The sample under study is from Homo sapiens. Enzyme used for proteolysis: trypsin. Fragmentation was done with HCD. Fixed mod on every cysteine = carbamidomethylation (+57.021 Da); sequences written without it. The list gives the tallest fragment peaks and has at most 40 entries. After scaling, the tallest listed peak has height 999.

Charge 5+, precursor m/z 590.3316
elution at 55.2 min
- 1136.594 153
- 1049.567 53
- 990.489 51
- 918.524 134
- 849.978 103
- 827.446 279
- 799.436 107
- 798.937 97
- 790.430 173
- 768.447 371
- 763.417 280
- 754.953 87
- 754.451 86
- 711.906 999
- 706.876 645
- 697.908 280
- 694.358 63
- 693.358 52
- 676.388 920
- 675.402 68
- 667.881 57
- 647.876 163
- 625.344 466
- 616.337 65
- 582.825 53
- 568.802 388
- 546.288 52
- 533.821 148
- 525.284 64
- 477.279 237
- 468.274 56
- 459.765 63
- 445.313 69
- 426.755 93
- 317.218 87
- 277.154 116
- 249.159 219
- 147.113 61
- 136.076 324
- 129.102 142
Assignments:
m/z 147.113: y(1)+
m/z 317.218: y(3)+
m/z 445.313: y(4)+
m/z 675.402: y(6)+
m/z 790.430: y(7)+
m/z 918.524: y(8)+
m/z 459.765: y(8)++
m/z 1049.567: y(9)+
m/z 525.284: y(9)++
m/z 1136.594: y(10)+
m/z 568.802: y(10)++
m/z 625.344: y(11)++
m/z 706.876: y(12)++
m/z 763.417: y(13)++
m/z 798.937: y(14)++
m/z 827.446: y(15)++
m/z 426.755: b(7)++
m/z 477.279: b(8)++
m/z 533.821: b(9)++
m/z 647.876: b(11)++
m/z 676.388: b(12)++
m/z 711.906: b(13)++
m/z 768.447: b(14)++
m/z 849.978: b(15)++
m/z 129.102: y(1)-H2O+
m/z 616.337: y(11)-H2O++
m/z 468.274: b(8)-H2O++
m/z 582.825: b(10)-NH3++
m/z 249.159: internal LY-CO
m/z 277.154: internal LY
m/z 136.076: Y immonium
m/z 799.436: y(14)++ M+1
Peptide: RSIRLPETIDLGALYLSMKDTEKGIK [99%]
Modifications: none; Formula: C130H223N35O40S; Intensity explained: 91%; Bond coverage: 16 of 25; Protein: Pleckstrin (PLEK, P08567); Taxon: Homo sapiens; Observed mass: 2946.622 Da